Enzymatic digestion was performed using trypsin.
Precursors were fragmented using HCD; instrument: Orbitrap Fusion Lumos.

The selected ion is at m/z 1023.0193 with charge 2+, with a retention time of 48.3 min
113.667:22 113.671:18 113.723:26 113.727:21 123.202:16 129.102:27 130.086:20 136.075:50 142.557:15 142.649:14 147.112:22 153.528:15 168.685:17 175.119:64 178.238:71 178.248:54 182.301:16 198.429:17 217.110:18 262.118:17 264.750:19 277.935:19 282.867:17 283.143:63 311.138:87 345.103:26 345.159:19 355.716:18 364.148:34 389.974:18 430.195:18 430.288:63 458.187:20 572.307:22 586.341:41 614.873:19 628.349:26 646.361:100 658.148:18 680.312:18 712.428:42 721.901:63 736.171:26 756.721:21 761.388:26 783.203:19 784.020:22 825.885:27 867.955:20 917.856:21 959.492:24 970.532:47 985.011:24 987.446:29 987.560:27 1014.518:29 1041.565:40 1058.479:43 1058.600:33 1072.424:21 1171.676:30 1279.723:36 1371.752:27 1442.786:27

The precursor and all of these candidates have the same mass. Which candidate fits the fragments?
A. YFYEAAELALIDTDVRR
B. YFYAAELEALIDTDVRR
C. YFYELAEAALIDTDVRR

A fits best.

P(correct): 0.99
Peaks accounted for: 136.075 imm Y; 175.119 y1; 283.143 a2; 311.138 b2; 364.148 internal YEA; 430.288 y3; 586.341 y10^2+; 628.349 y5-H2O; 646.361 y5; 721.901 y13^2+; 761.388 y6; 867.955 y15^2+; 970.532 y8-NH3; 987.446 b8; 987.560 y8; 1041.565 y9-NH3; 1058.479 b9; 1058.600 y9; 1171.676 y10; 1371.752 y12; 1442.786 y13